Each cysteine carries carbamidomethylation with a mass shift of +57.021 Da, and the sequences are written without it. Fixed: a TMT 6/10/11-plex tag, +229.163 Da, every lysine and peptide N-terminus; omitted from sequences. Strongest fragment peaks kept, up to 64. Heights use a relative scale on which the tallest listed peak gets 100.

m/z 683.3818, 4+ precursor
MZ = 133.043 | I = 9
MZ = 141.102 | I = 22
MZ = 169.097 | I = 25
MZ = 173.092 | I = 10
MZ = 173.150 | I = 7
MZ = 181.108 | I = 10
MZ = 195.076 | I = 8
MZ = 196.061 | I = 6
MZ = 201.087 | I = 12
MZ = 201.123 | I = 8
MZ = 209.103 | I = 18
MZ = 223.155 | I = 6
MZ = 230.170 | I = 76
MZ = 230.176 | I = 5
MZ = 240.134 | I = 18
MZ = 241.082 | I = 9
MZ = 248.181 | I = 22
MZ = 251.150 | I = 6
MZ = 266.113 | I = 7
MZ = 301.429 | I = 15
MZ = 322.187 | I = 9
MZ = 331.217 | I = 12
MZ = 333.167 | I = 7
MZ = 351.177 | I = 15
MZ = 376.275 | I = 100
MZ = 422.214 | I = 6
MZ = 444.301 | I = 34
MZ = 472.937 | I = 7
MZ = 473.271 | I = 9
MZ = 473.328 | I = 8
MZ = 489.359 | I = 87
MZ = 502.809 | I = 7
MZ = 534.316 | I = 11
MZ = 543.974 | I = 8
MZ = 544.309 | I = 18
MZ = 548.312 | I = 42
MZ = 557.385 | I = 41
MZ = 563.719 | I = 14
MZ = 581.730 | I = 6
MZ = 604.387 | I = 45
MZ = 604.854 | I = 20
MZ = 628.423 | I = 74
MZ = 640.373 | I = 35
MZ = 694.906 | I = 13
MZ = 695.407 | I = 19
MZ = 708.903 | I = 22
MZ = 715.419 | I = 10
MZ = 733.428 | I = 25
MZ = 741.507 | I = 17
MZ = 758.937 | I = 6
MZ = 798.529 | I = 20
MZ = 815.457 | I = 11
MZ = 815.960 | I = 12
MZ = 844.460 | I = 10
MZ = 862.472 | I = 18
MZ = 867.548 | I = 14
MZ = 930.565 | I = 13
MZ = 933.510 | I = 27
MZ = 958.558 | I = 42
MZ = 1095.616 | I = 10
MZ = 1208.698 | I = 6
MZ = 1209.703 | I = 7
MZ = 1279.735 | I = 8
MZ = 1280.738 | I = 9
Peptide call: TLLALGCHIAHVNPAAEEDLK, 0.99
Mods: only the fixed ones
Formula: C115[13C]8H202N30[15N]2O35S
Calculated monoisotopic mass: 2729.4940 Da
Mass error: +1.5 ppm
Matched intensity: 83%
Cleavages seen: 18 of 20
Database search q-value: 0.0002
Protein's organism: Mus musculus
Precursor neutral mass: 2729.498 Da
Residues the ladder does not order: V12-N13, P14-A15
Peak assignments:
MZ = 133.043 | I = 9 | ann = imm C(cam)
MZ = 141.102 | I = 22 | ann = PA-CO internal
MZ = 169.097 | I = 25 | ann = PA internal
MZ = 173.092 | I = 10 | ann = AE-CO internal
MZ = 173.150 | I = 7 | ann = n/a
MZ = 181.108 | I = 10 | ann = AH-CO internal
MZ = 195.076 | I = 8 | ann = n/a
MZ = 196.061 | I = 6 | ann = n/a
MZ = 201.087 | I = 12 | ann = AE internal
MZ = 201.123 | I = 8 | ann = n/a
MZ = 209.103 | I = 18 | ann = AH internal
MZ = 223.155 | I = 6 | ann = HI-CO internal
MZ = 230.170 | I = 76 | ann = tag ion
MZ = 230.176 | I = 5 | ann = n/a
MZ = 240.134 | I = 18 | ann = PAA internal
MZ = 241.082 | I = 9 | ann = n/a
MZ = 248.181 | I = 22 | ann = n/a
MZ = 251.150 | I = 6 | ann = HI internal
MZ = 266.113 | I = 7 | ann = n/a
MZ = 301.429 | I = 15 | ann = n/a
MZ = 322.187 | I = 9 | ann = HIA internal
MZ = 331.217 | I = 12 | ann = b1
MZ = 333.167 | I = 7 | ann = n/a
MZ = 351.177 | I = 15 | ann = HVN internal
MZ = 376.275 | I = 100 | ann = y1
MZ = 422.214 | I = 6 | ann = AHVN internal
MZ = 444.301 | I = 34 | ann = b2
MZ = 472.937 | I = 7 | ann = b11+++
MZ = 473.271 | I = 9 | ann = b11+++ isotope
MZ = 473.328 | I = 8 | ann = n/a
MZ = 489.359 | I = 87 | ann = y2
MZ = 502.809 | I = 7 | ann = n/a
MZ = 534.316 | I = 11 | ann = n/a
MZ = 543.974 | I = 8 | ann = b13+++
MZ = 544.309 | I = 18 | ann = n/a
MZ = 548.312 | I = 42 | ann = b8++
MZ = 557.385 | I = 41 | ann = b3
MZ = 563.719 | I = 14 | ann = n/a
MZ = 581.730 | I = 6 | ann = n/a
MZ = 604.387 | I = 45 | ann = y3
MZ = 604.854 | I = 20 | ann = b9++
MZ = 628.423 | I = 74 | ann = b4
MZ = 640.373 | I = 35 | ann = b10++
MZ = 694.906 | I = 13 | ann = n/a
MZ = 695.407 | I = 19 | ann = n/a
MZ = 708.903 | I = 22 | ann = b11++
MZ = 715.419 | I = 10 | ann = y4-H2O
MZ = 733.428 | I = 25 | ann = y4
MZ = 741.507 | I = 17 | ann = b5
MZ = 758.937 | I = 6 | ann = n/a
MZ = 798.529 | I = 20 | ann = b6
MZ = 815.457 | I = 11 | ann = b13++
MZ = 815.960 | I = 12 | ann = b13++ isotope
MZ = 844.460 | I = 10 | ann = y5-H2O
MZ = 862.472 | I = 18 | ann = y5
MZ = 867.548 | I = 14 | ann = n/a
MZ = 930.565 | I = 13 | ann = a7
MZ = 933.510 | I = 27 | ann = y6
MZ = 958.558 | I = 42 | ann = b7
MZ = 1095.616 | I = 10 | ann = b8
MZ = 1208.698 | I = 6 | ann = b9
MZ = 1209.703 | I = 7 | ann = b9 isotope
MZ = 1279.735 | I = 8 | ann = b10
MZ = 1280.738 | I = 9 | ann = b10 isotope

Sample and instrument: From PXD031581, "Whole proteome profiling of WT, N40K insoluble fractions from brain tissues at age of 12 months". Taxon: Mus musculus. The sample was digested using trypsin. How were the spectra acquired? On Q Exactive HF, using HCD.